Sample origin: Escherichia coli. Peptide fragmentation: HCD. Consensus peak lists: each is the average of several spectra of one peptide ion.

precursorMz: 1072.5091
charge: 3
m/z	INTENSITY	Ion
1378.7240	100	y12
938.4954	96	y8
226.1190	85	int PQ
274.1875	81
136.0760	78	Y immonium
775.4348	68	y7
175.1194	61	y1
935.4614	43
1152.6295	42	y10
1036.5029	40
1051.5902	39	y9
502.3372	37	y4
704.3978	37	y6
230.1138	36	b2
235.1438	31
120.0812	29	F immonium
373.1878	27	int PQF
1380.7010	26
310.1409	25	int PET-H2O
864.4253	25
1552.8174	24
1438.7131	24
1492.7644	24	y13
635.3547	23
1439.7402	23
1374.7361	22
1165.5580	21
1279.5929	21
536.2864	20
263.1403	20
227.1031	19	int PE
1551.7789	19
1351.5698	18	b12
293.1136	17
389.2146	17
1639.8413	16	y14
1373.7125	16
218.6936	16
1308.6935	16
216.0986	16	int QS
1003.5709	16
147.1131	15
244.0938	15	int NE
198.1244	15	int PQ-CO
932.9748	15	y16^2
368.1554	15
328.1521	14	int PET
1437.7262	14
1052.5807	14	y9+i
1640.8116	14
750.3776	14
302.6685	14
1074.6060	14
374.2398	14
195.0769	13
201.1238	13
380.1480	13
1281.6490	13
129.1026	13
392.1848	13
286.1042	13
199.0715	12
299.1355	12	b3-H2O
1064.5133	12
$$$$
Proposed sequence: TQSYSNEELNNAPQFNPETLYASDTLIR (90%)
PTMs: none; Chemical formula: C139H211N37O51; Theoretical neutral mass: 3214.5055 Da; Order not fixed by the main ion series: T1-Q2, S3-A12, P13-Q14, P17-E18, S23-D24, T25-I27